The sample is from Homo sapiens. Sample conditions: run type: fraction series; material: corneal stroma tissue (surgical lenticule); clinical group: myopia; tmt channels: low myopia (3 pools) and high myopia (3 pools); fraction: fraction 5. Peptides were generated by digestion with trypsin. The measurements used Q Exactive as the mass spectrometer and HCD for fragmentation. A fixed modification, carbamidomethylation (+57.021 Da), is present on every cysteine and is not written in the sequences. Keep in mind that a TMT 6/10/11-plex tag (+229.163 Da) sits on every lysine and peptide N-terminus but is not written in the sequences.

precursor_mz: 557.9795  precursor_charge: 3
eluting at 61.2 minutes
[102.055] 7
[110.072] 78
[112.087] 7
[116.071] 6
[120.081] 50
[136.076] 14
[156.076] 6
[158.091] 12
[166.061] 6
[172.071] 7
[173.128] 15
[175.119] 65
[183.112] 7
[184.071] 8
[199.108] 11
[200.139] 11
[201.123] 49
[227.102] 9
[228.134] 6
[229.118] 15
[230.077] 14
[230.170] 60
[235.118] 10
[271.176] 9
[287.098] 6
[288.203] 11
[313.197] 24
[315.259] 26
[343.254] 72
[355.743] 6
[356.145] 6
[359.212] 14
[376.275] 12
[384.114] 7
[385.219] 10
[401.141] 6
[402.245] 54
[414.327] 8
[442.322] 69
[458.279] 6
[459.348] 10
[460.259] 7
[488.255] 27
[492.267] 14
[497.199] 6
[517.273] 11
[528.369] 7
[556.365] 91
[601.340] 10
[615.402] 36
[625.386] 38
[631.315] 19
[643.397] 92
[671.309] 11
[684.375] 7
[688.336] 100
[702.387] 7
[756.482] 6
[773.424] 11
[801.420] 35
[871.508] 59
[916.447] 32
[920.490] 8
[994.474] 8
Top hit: LVNSLDIGNDNIR
Assignment confidence: secure, 99%
Elemental formula: C68[13C]4H123N20[15N]O24; Calculated monoisotopic mass: 1670.9154 Da; Matched intensity: 73%; Cleavages seen: 12 of 12; Protein match: Collagen alpha-3(VI) chain (COL6A3, P12111); Location: 665-677; Peptide ends: one end was not made by the enzyme
Annotation: 175.12 is y1 | 288.20 is y2 | 402.25 is y3 | 517.27 is y4 | 631.32 is y5 | 688.34 is y6 | 801.42 is y7 | 916.45 is y8 | 343.25 is b1 | 442.32 is b2 | 556.37 is b3 | 643.40 is b4 | 756.48 is b5 | 871.51 is b6 | 158.09 is y1-NH3 | 271.18 is y2-NH3 | 385.22 is y3-NH3 | 671.31 is y6-NH3 | 625.39 is b4-H2O | 315.26 is a1 | 414.33 is a2 | 528.37 is a3 | 615.40 is a4 | 172.07 is int. GN | 173.13 is int. SL-CO | 183.11 is int. SL-H2O | 200.14 is int. NI-CO | 201.12 is int. SL | 228.13 is int. NI | 229.12 is int. LD | 230.08 is int. ND | 287.10 is int. GND | 401.14 is int. GNDN | 112.09 is imm. R-NH3 | 230.17 is cleaved tag